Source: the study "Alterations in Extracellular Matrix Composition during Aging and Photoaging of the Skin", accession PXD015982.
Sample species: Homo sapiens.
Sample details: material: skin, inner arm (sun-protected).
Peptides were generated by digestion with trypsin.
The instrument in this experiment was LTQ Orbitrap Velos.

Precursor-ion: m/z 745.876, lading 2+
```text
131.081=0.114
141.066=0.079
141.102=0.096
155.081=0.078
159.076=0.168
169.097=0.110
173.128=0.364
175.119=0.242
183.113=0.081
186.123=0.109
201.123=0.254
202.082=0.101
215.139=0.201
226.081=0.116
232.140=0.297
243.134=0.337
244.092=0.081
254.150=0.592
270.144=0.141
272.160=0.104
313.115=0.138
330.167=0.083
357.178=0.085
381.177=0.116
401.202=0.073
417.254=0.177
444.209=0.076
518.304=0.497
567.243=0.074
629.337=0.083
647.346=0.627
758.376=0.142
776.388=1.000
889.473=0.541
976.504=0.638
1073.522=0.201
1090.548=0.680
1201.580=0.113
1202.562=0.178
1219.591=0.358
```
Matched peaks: 175.119 y1, 232.140 y2, 417.254 y3, 518.304 y4, 647.346 y5, 776.388 y6, 889.473 y7, 976.504 y8, 1090.548 y9, 1219.591 y10, 159.076 b2, 272.160 b3, 401.202 b4, 629.337 y5-H2O, 758.376 y6-H2O, 1073.522 y9-NH3, 1201.580 y10-H2O, 1202.562 y10-NH3, 141.066 b2-H2O, 254.150 b3-H2O, 131.081 a2, 173.128 internal-SL-CO, 183.113 internal-SL-H2O, 201.123 internal-SL, 202.082 internal-NS, 215.139 internal-LE-CO, 226.081 internal-EN-H2O, 243.134 internal-LE, 244.092 internal-EN, 330.167 internal-SLE, 357.178 internal-LEN, 444.209 internal-SLEN
Proposed sequence: ASLENSLEETK[+57.0215]GR
How sure: highly likely
PTMs: carbamidomethylation on K11
Calculated monoisotopic mass: 1489.7373 Da
Matched intensity: 91%
Measured neutral mass: 1489.737 Da
Order not fixed by the main ion series: A1-S2